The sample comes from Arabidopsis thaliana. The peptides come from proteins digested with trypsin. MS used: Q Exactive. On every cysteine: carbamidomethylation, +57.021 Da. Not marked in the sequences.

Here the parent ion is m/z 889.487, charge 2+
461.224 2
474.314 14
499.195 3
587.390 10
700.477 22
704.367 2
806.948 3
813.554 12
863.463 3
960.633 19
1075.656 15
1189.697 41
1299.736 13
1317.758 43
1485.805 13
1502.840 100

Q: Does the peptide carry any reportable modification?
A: None to report.

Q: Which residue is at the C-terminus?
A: Arginine (R).

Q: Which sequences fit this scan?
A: FQGQQNDFILLSLVR (almost certain)

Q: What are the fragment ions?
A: {"1502.840": "y13", "1317.758": "y11", "1189.697": "y10", "700.477": "y6", "960.633": "y8", "1075.656": "y9", "1485.805": "y13-NH3", "1299.736": "y11-H2O", "813.554": "y7", "587.390": "y5", "806.948": "y14-H2O++"}